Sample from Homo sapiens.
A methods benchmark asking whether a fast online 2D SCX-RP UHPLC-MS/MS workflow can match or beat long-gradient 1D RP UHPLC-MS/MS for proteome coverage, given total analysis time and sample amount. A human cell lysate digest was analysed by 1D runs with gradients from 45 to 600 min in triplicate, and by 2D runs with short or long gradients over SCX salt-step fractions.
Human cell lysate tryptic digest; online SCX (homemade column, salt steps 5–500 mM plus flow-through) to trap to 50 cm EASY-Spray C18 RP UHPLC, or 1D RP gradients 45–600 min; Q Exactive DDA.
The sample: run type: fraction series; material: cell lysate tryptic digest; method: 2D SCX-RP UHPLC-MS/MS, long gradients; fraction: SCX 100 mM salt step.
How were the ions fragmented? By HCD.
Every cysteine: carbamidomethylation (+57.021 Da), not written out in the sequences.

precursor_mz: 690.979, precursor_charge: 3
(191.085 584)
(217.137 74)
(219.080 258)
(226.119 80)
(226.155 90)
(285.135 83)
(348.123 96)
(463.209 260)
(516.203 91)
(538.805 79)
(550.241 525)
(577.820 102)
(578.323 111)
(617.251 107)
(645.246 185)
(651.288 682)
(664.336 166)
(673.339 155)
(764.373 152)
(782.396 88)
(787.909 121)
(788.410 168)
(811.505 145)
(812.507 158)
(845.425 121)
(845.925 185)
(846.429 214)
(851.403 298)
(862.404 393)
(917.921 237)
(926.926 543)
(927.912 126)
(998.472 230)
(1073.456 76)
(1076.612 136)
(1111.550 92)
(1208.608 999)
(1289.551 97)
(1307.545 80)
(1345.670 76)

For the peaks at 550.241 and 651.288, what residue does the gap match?
Gap of 101.047 observed, consistent with residue mass 101.048 for threonine (T).

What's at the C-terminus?
Arginine, written R.

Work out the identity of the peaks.
* 463.209 = y4
* 550.241 = y5
* 651.288 = y6
* 764.373 = y7
* 851.403 = y8
* 998.472 = y9
* 1111.550 = y10
* 1208.608 = y11
* 1345.670 = y12
* 673.339 = y12²⁺
* 782.396 = y14²⁺
* 862.404 = y15²⁺
* 926.926 = y16²⁺
* 219.080 = b2
* 348.123 = b3
* 1073.456 = b9
* 1307.545 = b11
* 664.336 = y12-H2O²⁺
* 917.921 = y16-H2O²⁺
* 1289.551 = b11-H2O
* 191.085 = a2
* 285.135 = internal FH
* 516.203 = internal CAFH

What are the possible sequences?
SMECAFHPLFSLTSGACR - 99%

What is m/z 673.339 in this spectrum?
Identity of m/z 673.339: y12²⁺ - the last 12 residues (HPLFSLTSGACR), charge 2+.

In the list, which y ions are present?
y4, y5, y6, y7, y8, y9, y10, y11, y12, y14, y15 and y16.

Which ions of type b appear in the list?
b2, b3, b9 and b11.

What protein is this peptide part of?
Ribosome quality control complex subunit TCF25 (TCF25, Q9BQ70), residues 315 to 332.